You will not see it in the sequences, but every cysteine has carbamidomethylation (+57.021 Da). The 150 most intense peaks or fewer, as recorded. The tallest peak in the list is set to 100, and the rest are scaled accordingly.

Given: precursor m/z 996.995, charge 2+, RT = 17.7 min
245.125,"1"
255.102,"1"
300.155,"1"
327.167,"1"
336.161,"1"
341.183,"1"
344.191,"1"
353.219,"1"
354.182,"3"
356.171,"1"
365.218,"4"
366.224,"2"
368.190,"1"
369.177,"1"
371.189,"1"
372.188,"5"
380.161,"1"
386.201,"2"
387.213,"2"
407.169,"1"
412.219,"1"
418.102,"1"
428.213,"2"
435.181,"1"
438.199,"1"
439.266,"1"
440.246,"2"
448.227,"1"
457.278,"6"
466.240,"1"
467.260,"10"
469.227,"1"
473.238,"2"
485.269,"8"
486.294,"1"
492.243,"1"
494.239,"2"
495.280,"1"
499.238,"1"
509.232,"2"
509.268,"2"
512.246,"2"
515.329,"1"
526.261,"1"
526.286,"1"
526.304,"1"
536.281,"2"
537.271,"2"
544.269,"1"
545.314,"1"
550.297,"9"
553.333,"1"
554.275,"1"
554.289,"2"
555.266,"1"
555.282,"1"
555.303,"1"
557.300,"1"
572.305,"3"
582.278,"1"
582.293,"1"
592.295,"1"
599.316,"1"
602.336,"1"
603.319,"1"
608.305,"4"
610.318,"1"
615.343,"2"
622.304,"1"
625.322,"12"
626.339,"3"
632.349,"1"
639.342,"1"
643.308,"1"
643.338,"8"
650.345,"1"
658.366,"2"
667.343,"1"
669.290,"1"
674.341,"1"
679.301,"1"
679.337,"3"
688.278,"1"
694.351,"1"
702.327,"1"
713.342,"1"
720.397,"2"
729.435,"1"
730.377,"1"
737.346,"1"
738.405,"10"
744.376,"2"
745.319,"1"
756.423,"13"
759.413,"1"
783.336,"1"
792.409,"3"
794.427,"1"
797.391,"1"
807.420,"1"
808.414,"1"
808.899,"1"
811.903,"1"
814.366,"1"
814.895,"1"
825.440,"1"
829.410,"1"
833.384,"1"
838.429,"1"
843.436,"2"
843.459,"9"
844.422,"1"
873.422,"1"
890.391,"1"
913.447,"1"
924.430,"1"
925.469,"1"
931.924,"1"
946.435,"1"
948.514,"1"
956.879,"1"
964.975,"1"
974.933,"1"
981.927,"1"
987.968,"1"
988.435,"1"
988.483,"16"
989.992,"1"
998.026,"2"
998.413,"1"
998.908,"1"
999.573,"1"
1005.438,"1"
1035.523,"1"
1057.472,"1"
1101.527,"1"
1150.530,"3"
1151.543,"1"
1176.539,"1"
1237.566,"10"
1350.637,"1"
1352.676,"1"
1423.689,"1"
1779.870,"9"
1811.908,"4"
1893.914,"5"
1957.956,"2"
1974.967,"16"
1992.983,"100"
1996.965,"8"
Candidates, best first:
  VNGTISAISDENLEGQAFK: 99%
PTMs: none
Elemental formula: C85H137N23O32
Intensity explained: 64%
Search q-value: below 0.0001
Protein: Twitching motility protein (Amuc_0166, B2ULW6)
Matched peaks: y3 = 365.218, y5 = 550.297, y6 = 679.337, y7 = 792.409, y9 = 1035.523, y10 = 1150.530, y11 = 1237.566, y12 = 1350.637, y17 = 1779.870, y18 = 1893.914, b4 = 372.188, b5 = 485.269, b6 = 572.305, b7 = 643.338, b8 = 756.423, b9 = 843.459, b4-H2O = 354.182, b5-H2O = 467.260, b6-H2O = 554.289, b6-NH3 = 555.282, b7-H2O = 625.322, b8-H2O = 738.405, b9-H2O = 825.440, a4 = 344.191, a5 = 457.278, a7 = 615.343, parent-NH3++ = 988.483, parent = 1992.983, int(LEG) = 300.155, int(NGTI) = 386.201, int(LEGQ) = 428.213, y3 isotope = 366.224, y10 isotope = 1151.543

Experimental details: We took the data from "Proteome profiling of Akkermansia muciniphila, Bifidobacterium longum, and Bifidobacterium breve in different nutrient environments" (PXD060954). Source species: Akkermansia muciniphila ATCC BAA-835. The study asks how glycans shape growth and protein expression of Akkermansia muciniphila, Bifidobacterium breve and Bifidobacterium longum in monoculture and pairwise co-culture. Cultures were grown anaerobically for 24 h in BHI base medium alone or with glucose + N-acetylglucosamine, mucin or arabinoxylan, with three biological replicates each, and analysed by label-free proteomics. Sample details: strain: ATCC BAA-835; treatment: monoculture; medium: BHI base medium; material: cell pellet; time: 24 h. The proteins had been digested by trypsin. Instrument used: timsTOF Pro.